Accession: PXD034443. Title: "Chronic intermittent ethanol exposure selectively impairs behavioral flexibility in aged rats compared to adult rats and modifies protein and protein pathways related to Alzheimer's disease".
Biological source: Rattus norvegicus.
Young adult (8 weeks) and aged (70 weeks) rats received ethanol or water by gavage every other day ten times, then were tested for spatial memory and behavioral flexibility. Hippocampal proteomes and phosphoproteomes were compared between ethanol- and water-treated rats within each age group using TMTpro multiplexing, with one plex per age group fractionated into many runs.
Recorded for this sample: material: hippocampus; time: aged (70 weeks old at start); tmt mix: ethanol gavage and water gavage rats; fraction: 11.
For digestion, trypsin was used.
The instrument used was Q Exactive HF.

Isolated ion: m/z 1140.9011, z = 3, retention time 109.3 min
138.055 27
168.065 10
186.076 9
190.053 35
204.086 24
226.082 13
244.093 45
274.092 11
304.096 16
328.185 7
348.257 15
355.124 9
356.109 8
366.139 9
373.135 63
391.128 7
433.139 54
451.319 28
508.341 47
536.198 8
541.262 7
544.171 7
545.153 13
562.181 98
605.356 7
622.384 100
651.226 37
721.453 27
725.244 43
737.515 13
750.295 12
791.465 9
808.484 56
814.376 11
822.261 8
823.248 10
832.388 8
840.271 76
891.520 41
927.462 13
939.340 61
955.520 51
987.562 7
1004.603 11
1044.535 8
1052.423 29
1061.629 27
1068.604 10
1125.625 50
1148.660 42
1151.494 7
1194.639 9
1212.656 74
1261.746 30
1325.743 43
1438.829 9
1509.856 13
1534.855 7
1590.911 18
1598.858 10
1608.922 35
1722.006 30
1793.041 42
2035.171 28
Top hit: (ac)-M(ox)NEEYDVIVLGTGLTEC(cam)ILSGIM(ox)SVNGK(tmtpro)
Estimated probability: 99%
Competing matches: none
Modifications: acetylation on the N-terminus, oxidation on M1, carbamidomethylation on C17, oxidation on M23 and a TMTpro tag on K28
Calculated mass: 3419.6835 Da
Mass error: -0.6 ppm
Intensity explained: 77%
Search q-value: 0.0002
Protein's organism: Rattus norvegicus
Annotated peaks: b1 = 190.053 | int NE-H2O = 226.082 | int NE = 244.093 | b2 = 304.096 | int DVI = 328.185 | int NEE-H2O = 355.124 | int NEE = 373.135 | int TEC(cam) = 391.128 | b3 = 433.139 | y1 = 451.319 | y2 = 508.341 | int NEEY = 536.198 | b4-H2O = 544.171 | b4-NH3 = 545.153 | b4 = 562.181 | y3-NH3 = 605.356 | y3 = 622.384 | y4 = 721.453 | b5 = 725.244 | y5-NH3 = 791.465 | y5 = 808.484 | b6-H2O = 822.261 | b6-NH3 = 823.248 | b6 = 840.271 | y6-CH4SO = 891.520 | b7 = 939.340 | y6 = 955.520 | y7-CH4SO = 1004.603 | b8 = 1052.423 | y8-CH4SO = 1061.629 | y7 = 1068.604 | y8 = 1125.625 | y9-CH4SO = 1148.660 | b9 = 1151.494 | y9-H2O = 1194.639 | y9 = 1212.656 | y10-CH4SO = 1261.746 | y10 = 1325.743 | y11 = 1438.829 | y12-CH4SO = 1534.855 | y12 = 1598.858